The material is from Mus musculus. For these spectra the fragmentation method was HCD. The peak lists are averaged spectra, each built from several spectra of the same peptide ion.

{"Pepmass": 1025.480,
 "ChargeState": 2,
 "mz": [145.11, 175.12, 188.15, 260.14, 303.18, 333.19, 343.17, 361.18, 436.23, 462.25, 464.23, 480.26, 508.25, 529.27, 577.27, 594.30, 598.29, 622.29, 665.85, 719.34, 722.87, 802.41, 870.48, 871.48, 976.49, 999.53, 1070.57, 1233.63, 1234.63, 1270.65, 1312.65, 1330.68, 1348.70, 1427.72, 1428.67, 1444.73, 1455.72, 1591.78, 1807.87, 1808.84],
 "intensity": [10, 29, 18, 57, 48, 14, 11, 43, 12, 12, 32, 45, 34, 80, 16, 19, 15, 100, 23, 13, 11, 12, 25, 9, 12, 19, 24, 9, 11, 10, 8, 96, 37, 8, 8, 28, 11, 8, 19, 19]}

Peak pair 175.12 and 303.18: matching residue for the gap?
Between the peaks lies a gap of 128.06, matching glutamine (Q), for which the residue mass is 128.06.

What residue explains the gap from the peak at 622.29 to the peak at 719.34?
The spacing comes out at 97.05. That corresponds to proline (P), residue mass 97.05.

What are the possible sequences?
* [iTRAQ4plex]-DTFNPYAEK[iTRAQ4plex]S[Phospho]PEQR, probability 99%

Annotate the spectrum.
mz,ion
145.11,whole tag
175.12,y1+
260.14,b1+
303.18,y2+
333.19,a2+
343.17,b2-H2O+
361.18,b2+
480.26,a3+
508.25,b3+
529.27,y4+
594.30,a4+
598.29,y5-H3PO4+
622.29,b4+
665.85,y10-H3PO4++
719.34,b5+
722.87,y11-H3PO4++
870.48,y6-H3PO4+
871.48,y6-H3PO4+ isotope
976.49,parent-H3PO4++
999.53,y7-H3PO4+
1070.57,y8-H3PO4+
1233.63,y9-H3PO4+
1234.63,y9-H3PO4+ isotope
1330.68,y10-H3PO4+
1428.67,y10+
1444.73,y11-H3PO4+
1591.78,y12-H3PO4+

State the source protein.
Vascular endothelial growth factor receptor 3 (Flt4, P35917), residues 944 to 957.

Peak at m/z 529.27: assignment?
The ion observed at m/z 529.27 is y4+. It represents the last 4 residues (PEQR), charge 1+.

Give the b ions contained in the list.
b1, b2, b3, b4 and b5.